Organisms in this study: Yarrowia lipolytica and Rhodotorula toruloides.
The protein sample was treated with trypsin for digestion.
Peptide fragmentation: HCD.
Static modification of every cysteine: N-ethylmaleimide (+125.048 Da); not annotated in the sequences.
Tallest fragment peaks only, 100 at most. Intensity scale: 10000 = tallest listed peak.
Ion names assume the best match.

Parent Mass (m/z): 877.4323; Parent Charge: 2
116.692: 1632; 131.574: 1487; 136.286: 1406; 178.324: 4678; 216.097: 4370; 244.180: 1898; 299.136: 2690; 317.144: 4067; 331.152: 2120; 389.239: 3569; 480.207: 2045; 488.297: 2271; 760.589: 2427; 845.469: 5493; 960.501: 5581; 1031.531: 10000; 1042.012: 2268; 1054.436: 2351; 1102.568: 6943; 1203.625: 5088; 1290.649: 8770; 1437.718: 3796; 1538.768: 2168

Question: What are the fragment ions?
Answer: y(3) +EIK at 389.239 | y(8) at 845.469 | y(9) +D at 960.501 | y(10) +A at 1031.531 | y(11) +A at 1102.568 | y(12) +T at 1203.625 | y(13) +S at 1290.649 | y(14) +F at 1437.718 | y(15) +T at 1538.768 | b(2) +SQ at 216.097 | b(3) +T at 317.144 | b(3)-18 at 299.136

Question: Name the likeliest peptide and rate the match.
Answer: {"SQTFSTAADGQTAVEIK": "99%"}

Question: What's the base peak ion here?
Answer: It is y(10) at m/z 1031.531: the last 10 residues (ADGQTAVEIK), charge 1+.